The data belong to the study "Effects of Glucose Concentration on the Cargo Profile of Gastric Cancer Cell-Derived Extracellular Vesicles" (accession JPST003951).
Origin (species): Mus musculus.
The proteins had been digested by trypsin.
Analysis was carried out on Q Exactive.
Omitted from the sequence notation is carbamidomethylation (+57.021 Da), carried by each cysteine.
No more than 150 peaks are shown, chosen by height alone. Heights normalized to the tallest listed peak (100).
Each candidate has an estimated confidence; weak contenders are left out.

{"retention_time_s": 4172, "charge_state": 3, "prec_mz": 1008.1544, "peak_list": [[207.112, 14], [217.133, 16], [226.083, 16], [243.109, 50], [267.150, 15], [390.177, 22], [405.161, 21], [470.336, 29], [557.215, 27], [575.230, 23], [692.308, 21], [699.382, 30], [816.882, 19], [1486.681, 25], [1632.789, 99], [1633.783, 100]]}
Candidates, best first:
* QNFPVIPFCSTVPDMTESSMFHPLLK [60%]
* other [40%]
Neutral mass: 3021.441 Da
Peak labels: 226.083 is b2-NH3, 243.109 is b2, 390.177 is b3, 405.161 is int(PFC), 470.336 is y4, 692.308 is int(PFCSTV), 699.382 is b6, 816.882 is y14(2+), 1632.789 is y14, 1633.783 is y14 13C